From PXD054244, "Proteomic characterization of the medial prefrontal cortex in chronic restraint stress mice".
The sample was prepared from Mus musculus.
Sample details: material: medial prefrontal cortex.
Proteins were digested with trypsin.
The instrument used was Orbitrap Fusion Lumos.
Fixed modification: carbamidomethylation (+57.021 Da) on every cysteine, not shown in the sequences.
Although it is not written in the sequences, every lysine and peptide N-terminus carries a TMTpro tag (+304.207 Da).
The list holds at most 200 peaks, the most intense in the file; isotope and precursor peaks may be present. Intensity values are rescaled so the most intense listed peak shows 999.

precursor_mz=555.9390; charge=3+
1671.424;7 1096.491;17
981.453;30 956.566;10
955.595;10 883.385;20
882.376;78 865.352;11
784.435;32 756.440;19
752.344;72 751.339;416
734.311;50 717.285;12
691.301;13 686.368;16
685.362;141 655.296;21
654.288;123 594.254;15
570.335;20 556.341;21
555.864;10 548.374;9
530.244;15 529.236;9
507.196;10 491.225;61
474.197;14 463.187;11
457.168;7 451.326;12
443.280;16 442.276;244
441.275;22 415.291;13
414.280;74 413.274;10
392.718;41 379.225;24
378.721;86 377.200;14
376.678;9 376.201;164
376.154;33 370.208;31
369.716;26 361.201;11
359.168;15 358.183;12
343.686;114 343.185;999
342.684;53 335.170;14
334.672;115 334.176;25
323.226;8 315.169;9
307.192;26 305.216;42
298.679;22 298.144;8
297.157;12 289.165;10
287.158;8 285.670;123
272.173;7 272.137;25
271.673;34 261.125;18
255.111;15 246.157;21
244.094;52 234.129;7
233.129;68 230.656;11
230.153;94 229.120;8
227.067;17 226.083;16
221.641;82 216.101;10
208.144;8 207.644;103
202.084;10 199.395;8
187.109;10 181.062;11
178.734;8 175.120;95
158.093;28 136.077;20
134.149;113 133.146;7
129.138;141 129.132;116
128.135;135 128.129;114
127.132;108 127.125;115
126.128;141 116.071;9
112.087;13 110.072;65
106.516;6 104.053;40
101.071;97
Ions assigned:
y1+: 175.120
y2+: 289.165
y3+: 376.201
y4+: 491.225
y5+: 654.288
y6+: 751.339
y7+: 882.376
y8+: 981.453
y9+: 1096.491
b1+: 442.276
b1++: 221.641
b2+: 570.335
b2++: 285.670
b3+: 685.362
b3++: 343.185
b4+: 784.435
b4++: 392.718
y1-NH3+: 158.093
y2-NH3+: 272.137
y3-H2O+: 358.183
y3-NH3+: 359.168
y4-NH3+: 474.197
y6-NH3+: 734.311
y7-NH3+: 865.352
b3-H2O++: 334.176
b3-NH3++: 334.672
a1+: 414.280
a4+: 756.440
internal-SN: 202.084
internal-QD-CO: 216.101
internal-PY-CO: 233.129
internal-QD: 244.094
internal-PY: 261.125
internal-PYD: 376.154
internal-PYDS: 463.187
internal-MPYD: 507.196
Imm-Q: 101.071
Imm-M: 104.053
Imm-H: 110.072
Imm-R-NH3: 112.087
Imm-Y: 136.077
tag ion: 305.216
reporter: 126.128
reporter: 127.125
reporter: 127.132
reporter: 128.129
reporter: 128.135
reporter: 129.132
reporter: 129.138
reporter: 133.146
reporter: 134.149
b3-NH3++ isotope: 335.170
b3++ isotope: 343.686
b1+ isotope: 443.280
y5+ isotope: 655.296
b3+ isotope: 686.368
y6+ isotope: 752.344
y7+ isotope: 883.385
Top hit: HQDVMPYDSNR - 0.99
Elemental formula: C64[13C]7H109N19[15N]2O23S
Explained intensity: 84%
Protein match: Tyrosine-protein phosphatase non-receptor type 23 (Ptpn23, Q6PB44)
Residues: 1279-1289
Protein's organism: Mus musculus
Measured neutral mass: 1664.795 Da
Order not shown by the fragments: none